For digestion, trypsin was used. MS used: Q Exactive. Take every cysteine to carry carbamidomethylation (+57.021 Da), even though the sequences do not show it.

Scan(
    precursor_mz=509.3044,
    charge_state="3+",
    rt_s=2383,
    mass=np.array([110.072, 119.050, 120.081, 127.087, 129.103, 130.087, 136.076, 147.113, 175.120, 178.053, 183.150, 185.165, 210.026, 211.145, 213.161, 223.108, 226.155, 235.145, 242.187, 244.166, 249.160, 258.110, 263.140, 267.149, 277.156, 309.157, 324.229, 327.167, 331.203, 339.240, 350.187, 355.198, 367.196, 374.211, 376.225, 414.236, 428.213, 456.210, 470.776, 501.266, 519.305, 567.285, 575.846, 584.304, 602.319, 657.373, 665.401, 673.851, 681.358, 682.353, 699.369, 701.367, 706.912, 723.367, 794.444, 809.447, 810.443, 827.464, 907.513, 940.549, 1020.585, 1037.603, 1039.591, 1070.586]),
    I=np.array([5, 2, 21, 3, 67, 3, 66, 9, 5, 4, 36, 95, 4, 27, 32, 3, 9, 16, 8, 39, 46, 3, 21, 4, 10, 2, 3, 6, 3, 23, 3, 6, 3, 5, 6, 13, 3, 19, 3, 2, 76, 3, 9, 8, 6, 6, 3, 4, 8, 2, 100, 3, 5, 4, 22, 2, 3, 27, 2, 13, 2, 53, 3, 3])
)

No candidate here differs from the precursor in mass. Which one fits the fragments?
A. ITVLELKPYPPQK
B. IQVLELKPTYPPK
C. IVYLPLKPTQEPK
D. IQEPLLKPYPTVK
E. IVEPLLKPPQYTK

IVYLPLKPTQEPK (C). The counts of b and y ions that match are 3 for A, 3 for B, 17 for C, 2 for D and 5 for E.

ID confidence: confident
Fragment matches:
m/z 147.113: y1
m/z 244.166: y2
m/z 501.266: y4
m/z 602.319: y5
m/z 699.369: y6
m/z 350.187: y6++
m/z 827.464: y7
m/z 414.236: y7++
m/z 940.549: y8
m/z 470.776: y8++
m/z 1037.603: y9
m/z 519.305: y9++
m/z 575.846: y10++
m/z 657.373: y11++
m/z 706.912: y12++
m/z 213.161: b2
m/z 376.225: b3
m/z 129.103: y1-H2O
m/z 130.087: y1-NH3
m/z 226.155: y2-H2O
m/z 355.198: y3-H2O
m/z 584.304: y5-H2O
m/z 681.358: y6-H2O
m/z 809.447: y7-H2O
m/z 810.443: y7-NH3
m/z 185.165: a2
m/z 183.150: internal LP-CO
m/z 211.145: internal LP
m/z 235.145: internal VY-CO
m/z 242.187: internal LK
m/z 249.160: internal YL-CO
m/z 258.110: internal QE
m/z 263.140: internal VY
m/z 277.156: internal YL
m/z 309.157: internal PTQ-H2O
m/z 324.229: internal LPL
m/z 327.167: internal PTQ
m/z 339.240: internal PLK
m/z 374.211: internal YLP
m/z 456.210: internal PTQE
m/z 665.401: internal PLKPTQ
m/z 136.076: imm Y